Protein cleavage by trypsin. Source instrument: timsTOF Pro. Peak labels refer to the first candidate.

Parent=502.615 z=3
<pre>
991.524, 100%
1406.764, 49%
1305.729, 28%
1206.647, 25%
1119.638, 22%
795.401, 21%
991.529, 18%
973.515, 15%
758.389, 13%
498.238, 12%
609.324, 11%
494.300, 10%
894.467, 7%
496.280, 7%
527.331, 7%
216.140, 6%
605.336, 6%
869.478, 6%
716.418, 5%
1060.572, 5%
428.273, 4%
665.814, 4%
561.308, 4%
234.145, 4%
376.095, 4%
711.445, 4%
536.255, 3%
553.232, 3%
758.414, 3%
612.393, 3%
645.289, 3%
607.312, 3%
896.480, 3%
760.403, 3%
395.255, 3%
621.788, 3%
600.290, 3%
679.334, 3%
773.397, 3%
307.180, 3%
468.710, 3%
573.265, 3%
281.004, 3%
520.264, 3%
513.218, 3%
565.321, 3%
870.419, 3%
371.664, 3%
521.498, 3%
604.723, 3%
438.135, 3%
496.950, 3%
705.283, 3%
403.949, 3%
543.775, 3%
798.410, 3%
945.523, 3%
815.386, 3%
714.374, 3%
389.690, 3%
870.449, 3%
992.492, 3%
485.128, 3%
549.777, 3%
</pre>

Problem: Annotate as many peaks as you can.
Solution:
y2 +SK: 234.145
y4 +FL: 494.300
y5 +D: 609.324
y6 +W: 795.401
y7 +V: 894.467
y8 +P: 991.524
y9 +K: 1119.638
y10 +S: 1206.647
y11 +V: 1305.729
y12 +T: 1406.764
b7: 711.445
y6-NH3++: 389.690
y8-H2O: 973.515
p-NH3+++: 496.950
int PVWD: 498.238
int PVWDFL: 758.389

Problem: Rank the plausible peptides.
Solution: VTVSKPVWDFLSK 99%

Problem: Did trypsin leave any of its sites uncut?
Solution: Missed cleavages: none.

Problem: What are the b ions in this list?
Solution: b7.

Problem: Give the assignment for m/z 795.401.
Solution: m/z 795.401 is labelled y6, which refers to the last 6 residues (WDFLSK), charge 1+.